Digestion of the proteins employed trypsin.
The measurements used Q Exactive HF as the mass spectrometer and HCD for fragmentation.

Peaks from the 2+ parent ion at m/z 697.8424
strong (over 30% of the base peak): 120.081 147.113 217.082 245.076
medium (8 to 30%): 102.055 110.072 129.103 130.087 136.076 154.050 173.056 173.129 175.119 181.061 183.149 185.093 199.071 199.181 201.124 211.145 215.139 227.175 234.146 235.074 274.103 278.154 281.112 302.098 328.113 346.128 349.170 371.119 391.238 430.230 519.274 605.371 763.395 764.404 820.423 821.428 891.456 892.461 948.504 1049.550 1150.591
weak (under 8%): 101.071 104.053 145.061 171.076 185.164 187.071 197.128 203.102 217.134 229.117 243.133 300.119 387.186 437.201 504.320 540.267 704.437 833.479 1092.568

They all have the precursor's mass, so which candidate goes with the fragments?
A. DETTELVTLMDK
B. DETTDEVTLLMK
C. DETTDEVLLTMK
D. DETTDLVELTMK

B, which is DETTDEVTLLMK. In terms of matched b and y ions, the counts are 6 for A, 12 for B, 10 for C and 8 for D.

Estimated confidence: very strong, 99%
Interpreted peaks: 102.055 -> imm E | 104.053 -> imm M | 129.103 -> y1-H2O | 130.087 -> y1-NH3 | 147.113 -> y1 | 217.082 -> a2 | 245.076 -> b2 | 278.154 -> y2 | 328.113 -> b3-H2O | 346.128 -> b3 | 391.238 -> y3 | 504.320 -> y4 | 605.371 -> y5 | 704.437 -> y6 | 833.479 -> y7 | 948.504 -> y8 | 1049.550 -> y9 | 1150.591 -> y10